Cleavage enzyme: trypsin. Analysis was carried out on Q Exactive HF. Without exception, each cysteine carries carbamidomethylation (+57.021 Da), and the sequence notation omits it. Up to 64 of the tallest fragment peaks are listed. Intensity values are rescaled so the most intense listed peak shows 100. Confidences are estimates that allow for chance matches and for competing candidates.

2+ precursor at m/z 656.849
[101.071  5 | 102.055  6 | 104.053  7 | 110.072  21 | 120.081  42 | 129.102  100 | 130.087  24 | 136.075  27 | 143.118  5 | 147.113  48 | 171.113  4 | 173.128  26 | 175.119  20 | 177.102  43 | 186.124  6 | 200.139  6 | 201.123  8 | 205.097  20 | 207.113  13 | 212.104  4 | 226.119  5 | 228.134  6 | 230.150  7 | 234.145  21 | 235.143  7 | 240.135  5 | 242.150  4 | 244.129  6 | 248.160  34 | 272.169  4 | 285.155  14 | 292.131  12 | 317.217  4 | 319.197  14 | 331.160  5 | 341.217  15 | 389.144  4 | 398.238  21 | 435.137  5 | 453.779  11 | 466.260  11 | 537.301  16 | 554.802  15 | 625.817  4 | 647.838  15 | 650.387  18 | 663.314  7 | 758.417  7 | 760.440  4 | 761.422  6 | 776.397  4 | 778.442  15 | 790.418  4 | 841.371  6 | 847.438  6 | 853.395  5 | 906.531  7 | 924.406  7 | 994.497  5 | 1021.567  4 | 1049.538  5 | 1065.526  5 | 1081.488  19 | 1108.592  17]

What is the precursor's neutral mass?
1311.683 Da, calculated as (m/z − 1.00728) × 2.

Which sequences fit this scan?
GFSDKQIAFATK
Probability correct: 99%
Also possible: none found

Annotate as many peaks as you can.
mz,ion
101.071,imm Q
120.081,imm F
129.102,y1-H2O
130.087,y1-NH3
147.113,y1
177.102,a2
205.097,b2
230.150,y2-H2O
242.150,int. QI
244.129,int. DK
248.160,y2
292.131,b3
319.197,y3
331.160,int. SDK
389.144,b4-H2O
453.779,y8++
466.260,y4
537.301,y5
554.802,y10++
647.838,p-H2O++
650.387,y6
663.314,b6
760.440,y7-H2O
761.422,y7-NH3
776.397,b7
778.442,y7
847.438,b8
906.531,y8
994.497,b9
1021.567,y9
1065.526,b10
1108.592,y10

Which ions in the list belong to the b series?
b2, b3, b6, b7, b8, b9 and b10.